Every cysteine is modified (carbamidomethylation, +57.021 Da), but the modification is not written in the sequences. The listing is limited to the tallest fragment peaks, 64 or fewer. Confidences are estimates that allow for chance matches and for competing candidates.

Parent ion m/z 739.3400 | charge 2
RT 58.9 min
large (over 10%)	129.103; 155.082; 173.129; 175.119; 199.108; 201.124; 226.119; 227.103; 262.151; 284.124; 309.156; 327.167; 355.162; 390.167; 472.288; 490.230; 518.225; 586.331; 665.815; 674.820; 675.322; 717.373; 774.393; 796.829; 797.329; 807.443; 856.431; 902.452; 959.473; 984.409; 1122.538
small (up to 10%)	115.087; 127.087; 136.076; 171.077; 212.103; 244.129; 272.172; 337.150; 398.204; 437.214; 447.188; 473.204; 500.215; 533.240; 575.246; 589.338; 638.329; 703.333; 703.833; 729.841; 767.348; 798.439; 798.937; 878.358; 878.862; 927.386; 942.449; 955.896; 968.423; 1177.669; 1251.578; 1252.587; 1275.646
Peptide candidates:
1. AGPEYGQGMNPISR as its M+1 isotope (good)
PTMs: none
Chemical formula: C62H97N19O21S
Monoisotopic mass: 1475.6827 Da
Intensity explained: 77%
Backbone bonds with an ion: 12 of 13
Residues the ladder does not order: P11-I12
Marked peaks: 175.119: y1, 262.151: y2, 472.288: y4, 586.331: y5, 717.373: y6, 774.393: y7, 902.452: y8, 959.473: y9, 1122.538: y10, 1251.578: y11, 674.820: y12++, 703.333: y13++, 226.119: b3, 355.162: b4, 518.225: b5, 575.246: b6, 942.449: y9-NH3, 665.815: y12-H2O++, 337.150: b4-H2O, 500.215: b5-H2O, 327.167: a4, 490.230: a5, 729.841: prec-H2O++, 127.087: int GP-CO, 155.082: int GP, 173.129: int IS-CO, 199.108: int PE-CO, 201.124: int IS, 212.103: int NP, 227.103: int PE, 284.124: int GPE, 390.167: int PEY, 447.188: int GPEY, 136.076: imm. Y, 675.322: y12++ 13C, 703.833: y13++ 13C, 1252.587: y11 13C

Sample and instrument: The sample was taken from Homo sapiens. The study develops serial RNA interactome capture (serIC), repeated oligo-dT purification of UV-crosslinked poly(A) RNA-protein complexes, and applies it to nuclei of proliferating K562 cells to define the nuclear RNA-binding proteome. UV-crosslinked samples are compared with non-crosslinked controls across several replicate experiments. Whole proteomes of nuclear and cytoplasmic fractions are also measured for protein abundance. Recorded for this sample: strain: K562; material: nuclear fraction; extract: total protein; method: nanoLC-MS/MS Q Exactive Plus, data-dependent. Digestion was done with trypsin. How were the ions fragmented? By HCD.